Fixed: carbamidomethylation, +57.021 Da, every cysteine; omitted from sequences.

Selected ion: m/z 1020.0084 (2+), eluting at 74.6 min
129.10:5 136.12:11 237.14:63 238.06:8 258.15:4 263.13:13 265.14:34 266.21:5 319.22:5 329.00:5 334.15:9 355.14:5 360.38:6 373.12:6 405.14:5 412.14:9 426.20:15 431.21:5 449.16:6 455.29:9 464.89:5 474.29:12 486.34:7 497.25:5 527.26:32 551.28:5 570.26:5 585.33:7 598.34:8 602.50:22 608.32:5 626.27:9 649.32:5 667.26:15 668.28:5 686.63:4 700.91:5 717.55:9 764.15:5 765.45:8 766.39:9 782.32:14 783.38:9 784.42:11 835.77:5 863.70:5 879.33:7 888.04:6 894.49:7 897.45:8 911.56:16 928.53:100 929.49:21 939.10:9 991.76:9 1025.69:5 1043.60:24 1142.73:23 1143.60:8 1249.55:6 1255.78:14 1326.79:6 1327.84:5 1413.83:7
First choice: TYFDVSAIVDPNDKNNVK
Estimated probability: 99%
Molecular formula: C90H139N23O31; Calculated mass: 2038.0007 Da; Mass error: +0.7 ppm; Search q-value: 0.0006; Source protein: Related to dnase1 protein (BFJ68_g16670, A0A2H3T6U8); Location: 94-111; Taxon: Fusarium oxysporum; Precursor neutral mass: 2038.002 Da; Stretches of unproven order: T1-Y2, P11-N12, N16-K18
Explained peaks:
- y(1)-H2O, 129.10
- immonium Y, 136.12
- a(2), 237.14
- b(2), 265.14
- y(3), 360.38
- b(3), 412.14
- y(4), 474.29
- b(4), 527.26
- y(5)-NH3, 585.33
- a(5), 598.34
- y(5), 602.50
- b(5)-H2O, 608.32
- b(5), 626.27
- y(6), 717.55
- b(7)-H2O, 766.39
- b(7), 784.42
- y(16)++, 888.04
- b(8), 897.45
- y(8)-NH3, 911.56
- y(8), 928.53
- y(8) 13C, 929.49
- y(9)-H2O, 1025.69
- y(9), 1043.60
- y(10), 1142.73
- y(10) 13C, 1143.60
- y(11), 1255.78
- y(12), 1326.79
- y(12) 13C, 1327.84
- y(13), 1413.83

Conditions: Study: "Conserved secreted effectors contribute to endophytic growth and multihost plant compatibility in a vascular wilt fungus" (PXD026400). The sample material stems from Fusarium oxysporum f. sp. lycopersici 4287. Apoplastic fluid or culture filtrate concentrated on 3 kDa cutoff Amicon columns, separated by SDS-PAGE, gel pieces excised and in-gel trypsin digested; LC-MS/MS on LTQ Orbitrap Elite. Conditions of this sample: strain: 4287; extract: secreted proteins, 3 kDa cutoff concentrate, in-gel trypsin digest. Proteins were cut into peptides with trypsin. Instrument: LTQ Orbitrap Elite. Expect fragment mass errors of up to 0.5 m/z.